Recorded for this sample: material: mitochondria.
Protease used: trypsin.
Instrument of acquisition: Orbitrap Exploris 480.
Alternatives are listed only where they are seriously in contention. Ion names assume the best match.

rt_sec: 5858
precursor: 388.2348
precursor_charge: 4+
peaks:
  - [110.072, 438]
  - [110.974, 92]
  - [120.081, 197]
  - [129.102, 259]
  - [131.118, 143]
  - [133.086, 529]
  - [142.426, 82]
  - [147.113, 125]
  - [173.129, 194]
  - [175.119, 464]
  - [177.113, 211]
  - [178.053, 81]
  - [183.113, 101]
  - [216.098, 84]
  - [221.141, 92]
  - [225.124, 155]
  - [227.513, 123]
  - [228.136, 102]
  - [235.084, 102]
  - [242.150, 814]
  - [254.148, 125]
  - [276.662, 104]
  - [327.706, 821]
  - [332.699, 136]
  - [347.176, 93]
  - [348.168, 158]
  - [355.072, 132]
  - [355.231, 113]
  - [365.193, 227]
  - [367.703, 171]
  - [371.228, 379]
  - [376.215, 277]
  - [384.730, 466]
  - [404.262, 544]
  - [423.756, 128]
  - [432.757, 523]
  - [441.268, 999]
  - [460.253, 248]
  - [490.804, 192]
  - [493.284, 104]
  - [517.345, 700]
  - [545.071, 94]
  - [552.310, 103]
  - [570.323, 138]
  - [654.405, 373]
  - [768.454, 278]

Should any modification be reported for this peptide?
No modifications to list.

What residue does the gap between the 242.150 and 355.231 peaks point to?
A residue mass of 113.084, that of leucine or isoleucine (L/I), matches the observed gap of 113.081.

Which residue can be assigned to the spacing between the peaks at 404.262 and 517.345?
With a residue mass of 113.084, leucine or isoleucine (L/I) matches the gap of 113.083.

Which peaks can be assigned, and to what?
175.119  y1 +R
404.262  y3 +TK
517.345  y4 +I
654.405  y5 +H
327.706  y5++
768.454  y6 +N
384.730  y6++
441.268  y7++ +L
490.804  y8++ +V
242.150  b2 +LQ
355.231  b3 +L
570.323  b5 +NT
376.215  y6-NH3++
432.757  y7-NH3++
225.124  b2-NH3
552.310  b5-H2O
216.098  internal NT
228.136  internal LN
365.193  internal LNH
110.072  H immonium

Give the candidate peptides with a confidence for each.
  LQLNTVLNHITKR, secure

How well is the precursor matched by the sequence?
Error +0.1 ppm vs. calculated m/z 388.2348.